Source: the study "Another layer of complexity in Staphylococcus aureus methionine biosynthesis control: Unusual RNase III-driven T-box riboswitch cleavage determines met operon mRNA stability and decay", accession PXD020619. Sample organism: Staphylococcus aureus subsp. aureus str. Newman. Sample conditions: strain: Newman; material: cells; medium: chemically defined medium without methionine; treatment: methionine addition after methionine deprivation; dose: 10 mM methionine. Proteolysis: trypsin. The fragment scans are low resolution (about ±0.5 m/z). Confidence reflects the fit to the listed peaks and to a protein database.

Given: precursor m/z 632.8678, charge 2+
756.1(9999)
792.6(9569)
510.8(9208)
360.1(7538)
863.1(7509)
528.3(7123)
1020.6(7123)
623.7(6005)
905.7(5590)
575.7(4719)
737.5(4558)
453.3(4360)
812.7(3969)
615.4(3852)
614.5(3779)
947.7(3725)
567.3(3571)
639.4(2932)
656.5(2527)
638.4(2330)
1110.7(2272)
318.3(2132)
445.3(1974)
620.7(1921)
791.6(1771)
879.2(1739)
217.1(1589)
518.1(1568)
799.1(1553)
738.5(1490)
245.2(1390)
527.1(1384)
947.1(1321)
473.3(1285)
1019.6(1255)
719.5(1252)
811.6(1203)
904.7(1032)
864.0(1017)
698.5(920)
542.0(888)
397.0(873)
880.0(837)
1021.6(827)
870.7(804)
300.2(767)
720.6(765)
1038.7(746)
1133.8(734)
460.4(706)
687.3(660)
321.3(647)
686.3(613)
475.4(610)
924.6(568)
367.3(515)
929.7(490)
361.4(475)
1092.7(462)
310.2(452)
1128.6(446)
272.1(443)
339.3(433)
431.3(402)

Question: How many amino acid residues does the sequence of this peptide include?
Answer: Length: 10 residues.

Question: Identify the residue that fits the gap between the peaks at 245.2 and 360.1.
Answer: Gap of 114.9 observed, consistent with residue mass 115.0 for aspartate (D).

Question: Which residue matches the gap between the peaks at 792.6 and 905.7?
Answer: Subtraction gives 113.1, which matches the residue mass of leucine or isoleucine (L/I) (113.1).

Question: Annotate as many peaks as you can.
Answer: [(318.3, "y2 +YK[Label:13C(6)15N(2)]"), (431.3, "y3 +I"), (528.3, "y4 +P"), (656.5, "y5 +Q"), (792.6, "y6 +K[Label:13C(6)15N(2)]"), (397.0, "y6^2"), (905.7, "y7 +L"), (453.3, "y7^2"), (1020.6, "y8 +D"), (510.8, "y8^2"), (1133.8, "y9 +L"), (567.3, "y9^2"), (245.2, "b2 +ML"), (360.1, "b3 +D"), (473.3, "b4 +L"), (737.5, "b6 +K[Label:13C(6)15N(2)]Q"), (947.7, "b8 +PI"), (1110.7, "b9 +Y"), (300.2, "y2-H2O"), (638.4, "y5-H2O"), (639.4, "y5-NH3"), (719.5, "b6-H2O"), (929.7, "b8-H2O"), (1092.7, "b9-H2O"), (217.1, "a2"), (445.3, "a4"), (623.7, "prec-H2O^2"), (738.5, "b6 M+1"), (1021.6, "y8 M+1")]

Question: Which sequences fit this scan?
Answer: MLDLK[Label:13C(6)15N(2)]QPIYK[Label:13C(6)15N(2)]
Match probability: 99%
Alternative assignments: -

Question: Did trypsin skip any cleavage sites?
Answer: None present.

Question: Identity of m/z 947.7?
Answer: Ion: b8. m/z: 947.7. Corresponds to the first 8 residues (MLDLKQPI), charge 1+.

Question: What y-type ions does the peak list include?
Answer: y2, y3, y4, y5, y6, y7, y8 and y9.